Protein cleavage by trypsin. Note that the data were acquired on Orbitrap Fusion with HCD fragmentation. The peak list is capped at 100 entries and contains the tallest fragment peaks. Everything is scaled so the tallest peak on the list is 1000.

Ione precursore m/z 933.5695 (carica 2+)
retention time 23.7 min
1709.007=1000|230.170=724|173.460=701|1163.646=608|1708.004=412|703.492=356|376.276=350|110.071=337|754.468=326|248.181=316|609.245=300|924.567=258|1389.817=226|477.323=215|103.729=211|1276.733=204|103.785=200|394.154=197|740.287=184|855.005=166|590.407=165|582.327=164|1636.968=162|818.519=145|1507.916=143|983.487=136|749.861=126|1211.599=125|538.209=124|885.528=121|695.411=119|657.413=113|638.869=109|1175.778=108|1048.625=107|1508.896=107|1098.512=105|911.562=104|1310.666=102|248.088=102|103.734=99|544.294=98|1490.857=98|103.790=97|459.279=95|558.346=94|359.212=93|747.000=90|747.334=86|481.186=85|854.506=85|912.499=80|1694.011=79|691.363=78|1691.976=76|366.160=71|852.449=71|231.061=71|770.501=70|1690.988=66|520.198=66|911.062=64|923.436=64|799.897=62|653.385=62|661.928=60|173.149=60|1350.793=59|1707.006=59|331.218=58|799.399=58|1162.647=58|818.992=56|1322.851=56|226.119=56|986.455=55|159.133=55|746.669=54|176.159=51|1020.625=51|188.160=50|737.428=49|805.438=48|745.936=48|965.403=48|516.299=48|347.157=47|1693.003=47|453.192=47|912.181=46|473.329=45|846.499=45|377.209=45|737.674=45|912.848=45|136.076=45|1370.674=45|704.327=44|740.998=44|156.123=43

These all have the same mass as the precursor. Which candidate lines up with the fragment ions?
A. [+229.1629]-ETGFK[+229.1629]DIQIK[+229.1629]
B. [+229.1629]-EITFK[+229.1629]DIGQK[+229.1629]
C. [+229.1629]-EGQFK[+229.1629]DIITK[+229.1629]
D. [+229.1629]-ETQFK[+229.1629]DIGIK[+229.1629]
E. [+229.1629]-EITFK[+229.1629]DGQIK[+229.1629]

Choice C ([+229.1629]-EGQFK[+229.1629]DIITK[+229.1629]). A count of matched b and y ions gives 6 for A, 7 for B, 22 for C, 6 for D and 6 for E.

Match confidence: very high, 99%
Matched peaks: 376.276 [y1] | 477.323 [y2] | 590.407 [y3] | 703.492 [y4] | 818.519 [y5] | 1175.778 [y6] | 1322.851 [y7] | 661.928 [y7^2] | 1507.916 [y9] | 754.468 [y9^2] | 359.212 [b1] | 544.294 [b3] | 691.363 [b4] | 1048.625 [b5] | 1163.646 [b6] | 582.327 [b6^2] | 1276.733 [b7] | 638.869 [b7^2] | 1389.817 [b8] | 695.411 [b8^2] | 1490.857 [b9] | 745.936 [b9^2] | 737.428 [b9-17^2] | 331.218 [a1] | 516.299 [a3] | 1020.625 [a5] | 924.567 [prec-18^2] | 230.170 [tag ion]
Probable co-eluting peptide: [+229.1629]-TGAVVIDMGTGTC[+57.0215]K[+229.1629] (2+, m/z 934.51): 459.279 [b3] | 558.346 [b4] | 657.413 [b5] | 770.501 [b6] | 852.449 [y6] | 885.528 [b7] | 983.487 [y7] | 1098.512 [y8] | 1211.599 [y9] | 1310.666 [y10]